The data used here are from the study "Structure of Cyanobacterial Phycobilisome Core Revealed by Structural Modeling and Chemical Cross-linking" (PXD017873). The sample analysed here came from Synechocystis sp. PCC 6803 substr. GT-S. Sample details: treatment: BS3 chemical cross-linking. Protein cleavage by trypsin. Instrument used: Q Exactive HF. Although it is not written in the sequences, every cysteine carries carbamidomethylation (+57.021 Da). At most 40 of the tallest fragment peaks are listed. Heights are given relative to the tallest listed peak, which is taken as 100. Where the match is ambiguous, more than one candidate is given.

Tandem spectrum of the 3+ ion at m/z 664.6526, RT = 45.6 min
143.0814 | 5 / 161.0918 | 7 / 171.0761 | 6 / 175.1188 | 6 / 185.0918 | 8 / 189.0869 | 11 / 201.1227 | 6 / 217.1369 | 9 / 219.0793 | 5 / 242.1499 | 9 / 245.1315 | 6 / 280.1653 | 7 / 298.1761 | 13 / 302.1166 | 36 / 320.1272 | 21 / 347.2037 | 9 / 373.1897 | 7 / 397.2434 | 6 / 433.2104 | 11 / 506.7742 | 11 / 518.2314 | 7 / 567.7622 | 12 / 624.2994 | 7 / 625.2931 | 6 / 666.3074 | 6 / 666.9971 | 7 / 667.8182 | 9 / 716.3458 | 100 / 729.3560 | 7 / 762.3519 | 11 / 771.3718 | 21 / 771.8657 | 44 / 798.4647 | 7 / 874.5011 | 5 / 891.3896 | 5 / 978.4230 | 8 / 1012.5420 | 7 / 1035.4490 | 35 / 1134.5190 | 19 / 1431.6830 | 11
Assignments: 161.09 is a2, 171.08 is b2-H2O, 175.12 is y1, 185.09 is int. PS, 189.09 is b2, 201.12 is int. SI, 217.14 is int. ML-CO, 242.15 is int. LQ, 245.13 is int. ML, 280.17 is int. PSI-H2O, 298.18 is int. PSI, 302.12 is b3-H2O, 320.13 is b3, 347.20 is y3, 373.19 is int. MLQ, 397.24 is int. PSIV, 433.21 is b4, 518.23 is y9(2+), 567.76 is y10(2+), 624.30 is y11(2+), 625.29 is y5, 667.82 is y12(2+), 716.35 is y13(2+), 762.35 is y6, 771.37 is y14-H2O(2+), 771.87 is y14-NH3(2+), 891.39 is y7, 978.42 is y8, 1035.45 is y9, 1134.52 is y10, 1431.68 is y13
Peptide matches:
- STMLQPSIVGSEHYDTAR	0.99
Modifications: none
Chemical formula: C84H134N24O30S
Theoretical neutral mass: 1990.9418 Da
Precursor mass error: -2.9 ppm
Protein match: ATP synthase subunit beta (atpD, P26527)
Taxon: Synechocystis sp.
Neutral mass: 1990.936 Da
Termini: one end was not made by the enzyme
Order not shown by the fragments: S1-T2, Y14-D15, T16-A17